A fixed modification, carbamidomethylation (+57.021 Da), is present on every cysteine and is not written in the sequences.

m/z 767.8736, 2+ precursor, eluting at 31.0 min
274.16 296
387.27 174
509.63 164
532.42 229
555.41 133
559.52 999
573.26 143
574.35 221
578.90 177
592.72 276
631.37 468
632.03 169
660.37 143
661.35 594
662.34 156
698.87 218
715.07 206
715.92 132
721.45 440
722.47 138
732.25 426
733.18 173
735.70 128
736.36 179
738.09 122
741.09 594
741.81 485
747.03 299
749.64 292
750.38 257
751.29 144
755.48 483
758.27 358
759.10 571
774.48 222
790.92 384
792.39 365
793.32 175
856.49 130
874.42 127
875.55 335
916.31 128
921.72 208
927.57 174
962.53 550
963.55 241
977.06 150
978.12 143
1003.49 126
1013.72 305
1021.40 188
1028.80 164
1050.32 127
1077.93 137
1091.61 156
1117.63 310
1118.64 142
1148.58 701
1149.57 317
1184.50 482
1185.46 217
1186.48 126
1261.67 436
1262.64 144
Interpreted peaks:
y4	532.42
y5 +E	661.35
y6 +L	774.48
y7 +T	875.55
y8 +S	962.53
y9 +E	1091.61
y10 +G	1148.58
y11 +L	1261.67
y11²⁺	631.37
b3 +SWL	387.27
b5 +GE	573.26
b6 +S	660.37
b8 +TL	874.42
b9 +E	1003.49
b8-H2O	856.49
b2 or y2	274.16
prec-H2O²⁺	759.10
y5 isotope	662.34
y8 isotope	963.55
y10 isotope	1149.57
y11 isotope	1262.64
Shortlist:
  SWLGESTLEEEVR (prob. 99%)
Theoretical neutral mass: 1533.7311 Da
Matched intensity: 36%
Backbone bonds with an ion: 8 of 12
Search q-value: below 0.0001
Organism: Eubacterium limosum
Precursor neutral mass: 1533.733 Da

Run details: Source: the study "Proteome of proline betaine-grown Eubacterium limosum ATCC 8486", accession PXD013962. The analysed material came from Eubacterium limosum. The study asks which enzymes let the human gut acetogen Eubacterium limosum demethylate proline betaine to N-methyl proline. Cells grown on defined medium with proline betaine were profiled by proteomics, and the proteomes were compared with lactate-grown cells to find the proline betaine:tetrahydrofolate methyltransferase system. Experimental condition: strain: ATCC 8486; material: cells; medium: defined medium with 50 mM proline betaine; treatment: growth substrate proline betaine. Proteins were cut into peptides with trypsin. MS/MS acquired on Orbitrap Fusion. Fragment tolerance: 0.5 m/z.